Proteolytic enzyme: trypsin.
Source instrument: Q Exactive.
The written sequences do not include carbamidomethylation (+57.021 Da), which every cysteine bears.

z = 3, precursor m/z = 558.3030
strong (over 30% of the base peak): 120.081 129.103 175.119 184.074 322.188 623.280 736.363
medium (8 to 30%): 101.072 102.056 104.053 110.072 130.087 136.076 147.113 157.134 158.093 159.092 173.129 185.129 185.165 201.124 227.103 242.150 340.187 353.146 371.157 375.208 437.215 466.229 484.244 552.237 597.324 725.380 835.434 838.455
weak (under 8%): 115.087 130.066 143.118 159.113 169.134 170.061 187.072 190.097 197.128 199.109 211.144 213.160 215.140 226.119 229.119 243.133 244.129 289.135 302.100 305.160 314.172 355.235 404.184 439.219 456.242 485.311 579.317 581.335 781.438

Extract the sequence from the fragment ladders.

With a charge of 3+, the precursor at m/z 558.3030 amounts to 1671.887 Da as a neutral molecule.

y series, reading in from the C-terminus, initial value water plus a proton (19.018):
y1 175.119: +156.101 = R
y2 322.188: +147.069 = F
y3 437.215: +115.027 = D
y4 552.237: +115.022 = D
y5 623.280: +71.043 = A
y6 736.363: +113.083 = L/I
y7 835.434: +99.071 = V
From the last y ion to the whole peptide (MH+): 837.46 = a gap of unknown composition

b ladder (N-terminus first), start = proton (1.007):
b(n) 371.157: +370.150 = a gap of unknown composition
b(n) 484.244: +113.087 = L/I
b(n) 597.324: +113.080 = L/I
b(n) 725.380: +128.056 = Q

From b 725.380, y 835.434 and the neutral mass: 113.09 = L/I

Sequence with mass gaps: {370.150}LLQLVLADDFR. Leu and Ile weigh the same, so both are written L.

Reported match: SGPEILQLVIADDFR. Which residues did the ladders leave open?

SGPE accounts for the 370.150 gap (calc. 370.149).
Peptide mass: 1671.883 Da (calculated).

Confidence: confident, 99%
Assignments: 101.07 [immonium Q]; 102.06 [immonium E]; 120.08 [immonium F]; 157.13 [internal IA-CO]; 158.09 [y1-NH3]; 175.12 [y1]; 185.13 [internal IA]; 185.17 [internal LV-CO]; 187.07 [internal AD]; 199.11 [internal PE-CO]; 213.16 [internal LV]; 215.14 [internal EI-CO]; 227.10 [internal PE]; 242.15 [internal LQ]; 243.13 [internal EI]; 302.10 [internal ADD]; 305.16 [y2-NH3]; 322.19 [y2]; 340.19 [internal PEI]; 353.15 [b4-H2O]; 355.24 [internal ILQ]; 371.16 [b4]; 437.22 [y3]; 466.23 [b5-H2O]; 484.24 [b5]; 552.24 [y4]; 579.32 [b6-H2O]; 597.32 [b6]; 623.28 [y5]; 725.38 [b7]; 736.36 [y6]; 835.43 [y7]